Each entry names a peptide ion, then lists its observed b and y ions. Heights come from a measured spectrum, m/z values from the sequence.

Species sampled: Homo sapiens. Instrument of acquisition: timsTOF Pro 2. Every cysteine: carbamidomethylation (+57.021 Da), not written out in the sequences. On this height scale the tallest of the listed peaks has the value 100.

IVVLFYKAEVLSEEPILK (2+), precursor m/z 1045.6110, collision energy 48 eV
260.197	46	y2
312.228	75	b3
425.312	26	b4
470.334	35	y4
572.381	62	b5
599.376	41	y5
728.419	16	y6
735.444	14	b6
815.451	99	y7
928.535	70	y8
1063.619	63	b9
1156.646	100	y10
1162.687	43	b10
1227.683	78	y11
1355.778	57	y12
1518.841	63	y13

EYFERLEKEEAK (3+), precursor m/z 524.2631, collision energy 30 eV
218.150	8	y2
347.193	60	y3
367.190	36	y6++
476.235	15	y4
501.783	15	y8++
548.277	8	b8++
566.304	39	y9++
604.330	10	y5
639.838	100	y10++
677.320	17	b10++
712.838	24	b11++
721.370	27	y11++
733.373	7	y6
1002.558	32	y8

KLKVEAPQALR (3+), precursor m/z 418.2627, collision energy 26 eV
242.186	65	b2
359.240	30	y3
469.350	55	b4
487.299	100	y4
584.352	77	y5
669.429	67	b6

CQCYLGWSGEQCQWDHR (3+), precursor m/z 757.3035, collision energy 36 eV
289.096	70	b2
307.146	63	y4++
312.178	59	y2
371.175	66	y5++
427.205	65	y3
449.127	100	b3
579.741	51	y8++
608.252	50	y9++
612.190	24	b4
613.284	59	y4
651.768	73	y10++
725.275	20	b5
741.343	24	y5
744.807	45	y11++
773.318	67	y12++
782.296	20	b6
829.860	35	y13++
901.373	29	y6
911.392	54	y14++
991.407	37	y15++
1029.432	57	y7
1048.396	46	b16++
1112.429	20	b9
1215.496	19	y9
1241.471	26	b10
1302.528	46	y10
1545.629	10	y12
1658.713	32	y13

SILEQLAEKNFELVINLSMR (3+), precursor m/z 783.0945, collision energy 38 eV
314.207	48	b3
443.250	49	b4
473.281	51	y8++
563.809	61	b10++
571.309	76	b5
611.337	30	y10++
620.318	90	y5
637.343	76	b11++
684.393	27	b6
701.864	55	b12++
733.403	71	y6
755.430	57	b7
758.406	66	b13++
832.445	12	y14++
832.471	38	y7
888.987	100	y15++
945.555	28	y8
1017.538	67	y17++
1074.080	73	y18++
1074.598	55	y9
1126.610	44	b10
1221.666	12	y10
1335.709	61	y11
1402.721	34	b12

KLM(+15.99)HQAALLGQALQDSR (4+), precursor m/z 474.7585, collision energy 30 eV
262.151	100	y2
263.644	38	b4++
327.673	72	b5++
345.182	11	y6++
363.192	67	b6++
377.178	60	y3
398.710	78	b7++
455.252	95	b8++
505.237	86	y4
511.794	40	b9++
526.281	62	b4
540.305	34	b10++
618.321	86	y5
654.339	58	b5
689.358	26	y6
725.376	33	b6
796.413	55	b7
909.497	35	b8

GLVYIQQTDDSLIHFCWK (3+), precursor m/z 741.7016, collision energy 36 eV
270.181	46	b3
333.192	58	y2
389.179	17	y5++
433.245	49	b4
493.223	68	y3
545.779	48	y8++
546.329	39	b5
603.292	65	y9++
640.291	100	y4
660.806	48	y10++
674.387	22	b6
711.330	50	y11++
775.359	88	y12++
777.350	66	y5
839.388	53	y13++
890.434	34	y6
895.930	86	y14++
977.462	52	y15++
1003.518	30	y7
1090.550	33	y8
1205.577	8	y9
1220.579	9	b11
1320.604	11	y10
1421.652	34	y11
1549.710	32	y12
1677.769	33	y13